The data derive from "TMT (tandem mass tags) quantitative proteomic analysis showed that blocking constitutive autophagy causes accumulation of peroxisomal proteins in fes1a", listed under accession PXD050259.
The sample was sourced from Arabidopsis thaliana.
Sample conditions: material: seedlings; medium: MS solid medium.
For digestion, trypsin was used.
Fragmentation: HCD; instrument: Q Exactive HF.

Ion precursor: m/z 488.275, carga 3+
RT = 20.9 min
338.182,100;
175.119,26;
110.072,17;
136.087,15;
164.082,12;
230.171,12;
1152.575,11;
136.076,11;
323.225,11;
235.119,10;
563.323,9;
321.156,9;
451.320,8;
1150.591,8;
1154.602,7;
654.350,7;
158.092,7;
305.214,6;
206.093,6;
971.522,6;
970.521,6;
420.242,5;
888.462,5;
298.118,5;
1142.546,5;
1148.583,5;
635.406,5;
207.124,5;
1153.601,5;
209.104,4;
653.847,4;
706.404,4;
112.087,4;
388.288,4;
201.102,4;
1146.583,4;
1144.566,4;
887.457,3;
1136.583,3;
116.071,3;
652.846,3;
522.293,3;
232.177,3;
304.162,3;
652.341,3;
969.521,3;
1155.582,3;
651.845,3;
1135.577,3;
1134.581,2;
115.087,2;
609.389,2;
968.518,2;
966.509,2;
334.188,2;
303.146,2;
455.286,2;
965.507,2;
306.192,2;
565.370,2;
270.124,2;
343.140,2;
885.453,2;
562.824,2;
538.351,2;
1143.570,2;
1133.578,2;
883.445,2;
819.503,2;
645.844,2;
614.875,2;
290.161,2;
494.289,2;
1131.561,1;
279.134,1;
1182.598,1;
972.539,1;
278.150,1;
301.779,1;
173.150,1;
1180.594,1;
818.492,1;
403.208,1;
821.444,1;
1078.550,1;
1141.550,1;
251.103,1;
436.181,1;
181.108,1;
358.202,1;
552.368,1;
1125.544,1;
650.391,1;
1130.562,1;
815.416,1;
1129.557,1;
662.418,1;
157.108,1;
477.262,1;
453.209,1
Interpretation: [TMTpro]-DGK[TMTpro]TDYR
Match confidence: confident
Not ruled out: none found
Modifications: a TMTpro tag on the N-terminus and a TMTpro tag on K3
Share of listed intensity explained: 39%
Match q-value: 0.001
Order not fixed by the main ion series: none
Peak identities:
y1 175.119
y2 338.182
y3 453.209
y6^2+ 522.293
b1 420.242
b2 477.262
b3^2+ 455.286
b5^2+ 563.323
y1-18 157.108
y1-17 158.092
y2-17 321.156
y3-17 436.181
internal-GK[TMTpro]TD 706.404
immonium R-17 112.087
immonium Y 136.076
tag ion 305.214